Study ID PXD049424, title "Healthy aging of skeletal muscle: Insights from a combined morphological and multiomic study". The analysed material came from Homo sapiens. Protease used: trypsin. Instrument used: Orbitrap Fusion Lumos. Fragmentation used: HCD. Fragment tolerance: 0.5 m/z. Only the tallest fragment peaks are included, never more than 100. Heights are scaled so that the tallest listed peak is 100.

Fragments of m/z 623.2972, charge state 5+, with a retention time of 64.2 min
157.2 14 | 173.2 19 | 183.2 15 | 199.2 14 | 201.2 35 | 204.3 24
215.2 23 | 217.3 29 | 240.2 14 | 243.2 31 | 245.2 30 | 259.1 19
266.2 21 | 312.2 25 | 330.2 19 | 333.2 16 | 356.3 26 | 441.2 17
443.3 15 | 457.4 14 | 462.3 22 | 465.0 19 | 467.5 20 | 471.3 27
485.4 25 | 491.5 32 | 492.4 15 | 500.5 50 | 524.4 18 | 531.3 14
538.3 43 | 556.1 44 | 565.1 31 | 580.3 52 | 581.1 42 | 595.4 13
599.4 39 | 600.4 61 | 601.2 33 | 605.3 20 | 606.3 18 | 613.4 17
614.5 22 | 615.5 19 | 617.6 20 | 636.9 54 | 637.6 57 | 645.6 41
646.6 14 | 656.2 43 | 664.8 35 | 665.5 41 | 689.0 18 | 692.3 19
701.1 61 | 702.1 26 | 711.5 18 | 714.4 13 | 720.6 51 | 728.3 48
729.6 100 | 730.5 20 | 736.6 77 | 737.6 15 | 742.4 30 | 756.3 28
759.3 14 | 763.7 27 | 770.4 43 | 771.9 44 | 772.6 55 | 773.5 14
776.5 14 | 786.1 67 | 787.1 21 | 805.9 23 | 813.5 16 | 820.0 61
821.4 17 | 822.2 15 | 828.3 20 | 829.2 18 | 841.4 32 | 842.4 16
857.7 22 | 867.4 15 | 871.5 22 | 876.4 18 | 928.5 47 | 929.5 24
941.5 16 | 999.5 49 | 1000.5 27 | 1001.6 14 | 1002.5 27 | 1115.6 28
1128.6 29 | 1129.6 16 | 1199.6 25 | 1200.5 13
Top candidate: KQVEQEKC(cam)ELQAALEEAEASLEHEEGK, probability 0.45; else KQVEQEKC(cam)EIQAALEEAEASLEHEEGK, probability 0.45
These differ only by I and L, which have the same mass.
Precursor neutral mass: 3111.450 Da
Assigned peaks under the best match: 729.6 is y13^2+, 736.6 is b12^2+, 786.1 is y14^2+, 600.4 is y11^2+, 701.1 is b11^2+, 636.9 is b10^2+, 580.3 is b9^2+, 500.5 is y9^2+, 999.5 is y9, 728.3 is y6, 928.5 is y8, 771.9 is b13^2+, 599.4 is y5, 664.8 is y12^2+, 841.4 is y7, 243.2 is b4^2+, 565.1 is y10^2+, 742.4 is b6, 1128.6 is y10, 1000.5 is y9 isotope, 356.3 is b3, 1199.6 is y11, 485.4 is b4, 204.3 is y2, 929.5 is y8 isotope, 462.3 is y4, 613.4 is b5, 821.4 is y15^2+, 1129.6 is y10 isotope, 333.2 is y3, 842.4 is y7 isotope, 240.2 is b2-NH3, 1200.5 is y11 isotope, 595.4 is b5-H2O